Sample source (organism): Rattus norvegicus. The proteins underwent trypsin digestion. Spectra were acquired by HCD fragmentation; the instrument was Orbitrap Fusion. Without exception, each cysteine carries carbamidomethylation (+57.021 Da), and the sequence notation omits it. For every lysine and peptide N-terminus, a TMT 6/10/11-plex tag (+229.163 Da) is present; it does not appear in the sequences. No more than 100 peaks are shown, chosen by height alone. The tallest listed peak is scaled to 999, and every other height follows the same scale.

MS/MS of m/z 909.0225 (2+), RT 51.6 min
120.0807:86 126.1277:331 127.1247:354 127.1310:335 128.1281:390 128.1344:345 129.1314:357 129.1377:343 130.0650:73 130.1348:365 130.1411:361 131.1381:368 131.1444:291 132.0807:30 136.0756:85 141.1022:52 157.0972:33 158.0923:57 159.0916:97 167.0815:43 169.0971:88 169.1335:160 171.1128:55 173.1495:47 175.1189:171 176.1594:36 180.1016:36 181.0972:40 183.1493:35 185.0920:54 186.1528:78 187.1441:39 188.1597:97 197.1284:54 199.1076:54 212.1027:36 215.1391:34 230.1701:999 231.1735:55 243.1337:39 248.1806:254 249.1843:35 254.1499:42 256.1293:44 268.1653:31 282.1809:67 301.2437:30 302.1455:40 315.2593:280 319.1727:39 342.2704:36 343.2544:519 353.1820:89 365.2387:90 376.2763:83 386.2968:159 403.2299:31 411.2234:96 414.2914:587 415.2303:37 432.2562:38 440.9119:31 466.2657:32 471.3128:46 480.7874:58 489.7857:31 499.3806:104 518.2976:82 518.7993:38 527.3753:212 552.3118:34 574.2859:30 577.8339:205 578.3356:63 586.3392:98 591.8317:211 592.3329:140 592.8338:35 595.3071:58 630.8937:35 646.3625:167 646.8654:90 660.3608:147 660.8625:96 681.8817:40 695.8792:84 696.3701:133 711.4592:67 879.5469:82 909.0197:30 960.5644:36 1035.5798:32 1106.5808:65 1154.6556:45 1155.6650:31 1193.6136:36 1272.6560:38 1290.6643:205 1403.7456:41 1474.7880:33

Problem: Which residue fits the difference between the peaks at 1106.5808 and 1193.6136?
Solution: gap=87.0328; residue=serine (S); residue mass=87.0320

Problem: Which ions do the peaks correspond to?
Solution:
175.12	y1 +R
319.17	y3 +GS
432.26	y4 +L
696.37	y6 +YT
1106.58	y10
1193.61	y11 +S
1290.66	y12 +P
1403.75	y13 +L
1474.79	y14 +A
343.25	b1 +L
414.29	b2 +A
527.38	b3 +L
711.46	b5 +PS
879.55	b7 +PA
158.09	y1-NH3
302.15	y3-NH3
415.23	y4-NH3
1272.66	y12-H2O
315.26	a1
386.30	a2
499.38	a3
909.02	parent++
256.13	SPA internal
282.18	ALP internal
353.18	PSPA internal
411.22	PALE internal
466.27	PSPAL internal
574.29	PALEY internal
595.31	PSPALE internal
136.08	immonium Y
230.17	cleaved tag
126.13	tag reporter
127.12	tag reporter
127.13	tag reporter
128.13	tag reporter
128.13	tag reporter
129.13	tag reporter
129.14	tag reporter
130.13	tag reporter
130.14	tag reporter
131.14	tag reporter
131.14	tag reporter
231.17	cleaved tag M+1

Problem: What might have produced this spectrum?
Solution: LALPSPALEYTLGSR
Confidence in the match: 0.99
Other candidates: none found

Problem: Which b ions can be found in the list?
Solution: b1, b2, b3, b5 and b7.

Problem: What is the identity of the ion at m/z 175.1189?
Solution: At m/z 175.1189 the ion is y1, which denotes the last residue (R), charge 1+.

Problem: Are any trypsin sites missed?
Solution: There are none.